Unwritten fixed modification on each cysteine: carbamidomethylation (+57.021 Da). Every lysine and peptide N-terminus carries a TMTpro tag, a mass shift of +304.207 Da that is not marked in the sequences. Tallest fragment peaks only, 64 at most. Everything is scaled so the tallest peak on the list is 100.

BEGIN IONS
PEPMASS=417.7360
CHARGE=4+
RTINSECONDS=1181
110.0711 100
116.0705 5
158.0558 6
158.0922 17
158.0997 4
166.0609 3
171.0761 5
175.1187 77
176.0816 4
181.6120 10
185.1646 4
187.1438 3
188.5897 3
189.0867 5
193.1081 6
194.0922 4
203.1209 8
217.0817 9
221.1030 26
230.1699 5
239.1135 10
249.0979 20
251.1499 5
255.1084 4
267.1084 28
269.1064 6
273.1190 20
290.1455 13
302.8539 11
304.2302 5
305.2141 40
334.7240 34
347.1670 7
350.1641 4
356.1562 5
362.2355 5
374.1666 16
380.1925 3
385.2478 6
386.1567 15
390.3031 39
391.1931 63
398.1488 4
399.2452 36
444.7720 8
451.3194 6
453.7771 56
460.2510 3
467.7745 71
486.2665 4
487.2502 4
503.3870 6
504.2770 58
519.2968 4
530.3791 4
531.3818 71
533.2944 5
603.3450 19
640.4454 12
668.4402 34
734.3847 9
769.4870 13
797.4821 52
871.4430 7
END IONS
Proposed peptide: LIHEHMVITDR (99%)
Modified residues: only the fixed ones
Formula: C67[13C]7H123N19[15N]2O20S
Theoretical neutral mass: 1666.9150 Da
Mass error: -0.0 ppm
Explained intensity: 79%
Bond coverage: 9 of 10
Neutral mass: 1666.915 Da
Specificity: one end was not made by the enzyme
Order taken from the database: L1-I2
Marked peaks:
- immonium H, 110.07
- y1-NH3+, 158.09
- y1+, 175.12
- TD-CO internal, 189.09
- TD internal, 217.08
- HE-CO internal, 239.11
- HE-H2O internal, 249.10
- IH internal, 251.15
- HE internal, 267.11
- HM internal, 269.11
- y2-NH3+, 273.12
- y2+, 290.15
- tag ion, 305.21
- b3++, 334.72
- y3-NH3+, 374.17
- IHE internal, 380.19
- a1+, 390.30
- y3+, 391.19
- EHM internal, 398.15
- b4++, 399.25
- b5++, 467.77
- y4-H2O+, 486.27
- y4-NH3+, 487.25
- a2+, 503.39
- y4+, 504.28
- b2+, 531.38
- b6++, 533.29
- y5+, 603.35
- a3+, 640.45
- b3+, 668.44
- y6+, 734.38
- a4+, 769.49
- b4+, 797.48
- y7+, 871.44

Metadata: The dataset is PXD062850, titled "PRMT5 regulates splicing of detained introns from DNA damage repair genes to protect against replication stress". The sample was prepared from Homo sapiens. Recorded for this sample: material: Merkel cell carcinoma cells. Digest: trypsin. Acquisition details: instrument Orbitrap Eclipse, fragmentation HCD.